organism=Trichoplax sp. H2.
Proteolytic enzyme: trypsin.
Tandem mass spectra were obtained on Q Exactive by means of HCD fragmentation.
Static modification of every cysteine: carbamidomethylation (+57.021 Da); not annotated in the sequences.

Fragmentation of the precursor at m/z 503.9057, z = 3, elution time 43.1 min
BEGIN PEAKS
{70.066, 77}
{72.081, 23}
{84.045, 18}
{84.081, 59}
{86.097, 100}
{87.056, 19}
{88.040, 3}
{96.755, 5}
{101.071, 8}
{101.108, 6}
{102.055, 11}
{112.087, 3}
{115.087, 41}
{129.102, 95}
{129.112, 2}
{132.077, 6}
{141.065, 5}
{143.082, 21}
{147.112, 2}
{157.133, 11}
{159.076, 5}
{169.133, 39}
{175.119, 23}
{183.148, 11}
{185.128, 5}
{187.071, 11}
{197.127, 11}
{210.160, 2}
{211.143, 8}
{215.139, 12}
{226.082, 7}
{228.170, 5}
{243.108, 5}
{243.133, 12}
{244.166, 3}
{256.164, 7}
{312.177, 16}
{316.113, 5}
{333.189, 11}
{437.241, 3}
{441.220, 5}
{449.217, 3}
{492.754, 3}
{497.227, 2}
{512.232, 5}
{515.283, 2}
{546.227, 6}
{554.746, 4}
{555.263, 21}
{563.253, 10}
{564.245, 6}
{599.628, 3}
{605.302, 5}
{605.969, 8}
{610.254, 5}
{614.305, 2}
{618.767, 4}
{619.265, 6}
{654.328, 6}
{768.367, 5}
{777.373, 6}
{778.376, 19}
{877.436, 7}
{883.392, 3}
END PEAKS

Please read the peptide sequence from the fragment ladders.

The 3+ precursor ion, m/z 503.9057, has neutral mass 1508.695 Da.

y series (read from the C-terminus; start 19.018, water plus a proton):
y1 175.119: +156.101 = R
y2 312.177: +137.058 = H
y3 441.220: +129.043 = E
y4 555.263: +114.043 = N
y5 654.328: +99.065 = V
y6 768.367: +114.039 = N
y7 883.392: +115.025 = D
Delta (MH+ - last y): 626.31 = an open gap

Reading from the N-terminal end, the b series starts at a proton (1.007):
b2 143.082: +142.075 = a mass that would fit A + A
b3 256.164: +113.082 = L/I

Given the precursor mass, the b ion at 256.164 and the y ion at 883.392 break bonds that are 371.15 apart: an open gap

Result: [gap 142.075]L[gap 371.15]DNVNEHR, incomplete where a mass is shown. Read L as L or I.

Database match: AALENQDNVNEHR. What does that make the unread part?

- AA: calculated 142.074, observed 142.075
- ENQ: calculated 371.144, observed 371.15
Total: 1508.697 Da calculated, 1508.695 Da from the precursor.

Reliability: confident, 99%
Identified fragments:
imm(V): 72.08
imm(E-H2O): 84.05
imm(L/I): 86.10
imm(N): 87.06
imm(D): 88.04
imm(Q): 101.07
imm(E): 102.06
imm(R-NH3): 112.09
a(2)+: 115.09
imm(R): 129.11
b(2)+: 143.08
y(1)+: 175.12
a(3)+: 228.17
b(3)+: 256.16
y(2)+: 312.18
y(3)+: 441.22
y(8)-H2O++: 497.23
y(9)-NH3++: 554.75
y(4)+: 555.26
y(9)++: 563.25
y(10)-H2O++: 618.77
y(10)-NH3++: 619.27
y(5)+: 654.33
y(6)+: 768.37
y(7)+: 883.39